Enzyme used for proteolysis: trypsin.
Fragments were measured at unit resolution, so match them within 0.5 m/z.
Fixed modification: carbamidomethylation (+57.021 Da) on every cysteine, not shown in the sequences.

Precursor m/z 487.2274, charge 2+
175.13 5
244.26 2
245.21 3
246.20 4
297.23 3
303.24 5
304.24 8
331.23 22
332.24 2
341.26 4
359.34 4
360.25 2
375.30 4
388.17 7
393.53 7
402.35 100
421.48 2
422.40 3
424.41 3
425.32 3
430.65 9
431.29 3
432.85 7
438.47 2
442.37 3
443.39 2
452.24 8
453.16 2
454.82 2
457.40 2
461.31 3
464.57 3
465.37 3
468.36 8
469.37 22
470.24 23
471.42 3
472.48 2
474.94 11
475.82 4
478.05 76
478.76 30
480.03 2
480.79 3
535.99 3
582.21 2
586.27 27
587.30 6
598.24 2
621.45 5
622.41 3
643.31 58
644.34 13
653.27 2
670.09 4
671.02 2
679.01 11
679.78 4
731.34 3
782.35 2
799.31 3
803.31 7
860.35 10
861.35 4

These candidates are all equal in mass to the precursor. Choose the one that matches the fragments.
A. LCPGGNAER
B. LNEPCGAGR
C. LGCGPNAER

Option C. The b and y ion matches total 8 for A, 7 for B and 14 for C.

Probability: 99%
Assigned peaks:
175.13: y1
303.24: a3
304.24: y2
331.23: b3
375.30: y3
388.17: b4
402.35: y7++
430.65: y8++
478.05: prec-H2O++
582.21: b6-NH3
586.27: y5
587.30: y5 isotope
643.31: y6
644.34: y6 isotope
653.27: b7-NH3
782.35: b8-NH3
799.31: b8
803.31: y7
860.35: y8
861.35: y8 isotope